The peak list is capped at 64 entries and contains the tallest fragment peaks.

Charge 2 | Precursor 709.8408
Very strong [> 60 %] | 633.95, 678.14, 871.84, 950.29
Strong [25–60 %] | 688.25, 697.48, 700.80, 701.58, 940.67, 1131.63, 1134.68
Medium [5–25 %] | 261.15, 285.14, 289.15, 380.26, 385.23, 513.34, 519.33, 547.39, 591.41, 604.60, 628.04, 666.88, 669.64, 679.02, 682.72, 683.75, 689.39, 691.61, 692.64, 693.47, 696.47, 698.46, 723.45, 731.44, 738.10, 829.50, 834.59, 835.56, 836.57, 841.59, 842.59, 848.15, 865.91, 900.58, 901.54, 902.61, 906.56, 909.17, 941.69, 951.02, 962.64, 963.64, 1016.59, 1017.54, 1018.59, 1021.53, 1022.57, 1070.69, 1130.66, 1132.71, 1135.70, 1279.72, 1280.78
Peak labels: y5+ (591.41), y6+ (688.25), y7+ (835.56), y8+ (906.56), y9+ (1021.53), y10+ (1134.68), b2+ (285.14), b4+ (513.34), b6+ (731.44), b9+ (1016.59), y3-H2O+ (385.23), b3-H2O+ (380.26), precursor-H2O++ (700.80), y6+ 13C (689.39), y7+ 13C (836.57), y9+ 13C (1022.57), y10+ 13C (1135.70)
What it could be:
  HFLDAM[+15.9949]PSTVER (99%)
Calculated monoisotopic mass: 1417.6660 Da
Precursor error: +0.7 ppm
Explained intensity: 20%
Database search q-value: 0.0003
Taxon: Clostridioides difficile
Measured neutral mass: 1417.667 Da
Order not fixed by the main ion series: H1-F2, S8-T9, V10-R12

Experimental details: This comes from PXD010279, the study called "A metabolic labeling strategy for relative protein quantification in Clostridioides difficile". The sample comes from Clostridioides difficile 630. Conditions of this sample: strain: 630Δerm; material: cells; extract: cytosolic protein fraction; medium: brain heart infusion (BHI) complex medium; time: late exponential phase; internal standard: 15N-labelled cells grown on 15N-CDCM. Protease for the digest: trypsin. MS/MS on LTQ Orbitrap Velos, fragmentation by CID. Fragment masses are of low resolution, good to about 0.5 m/z.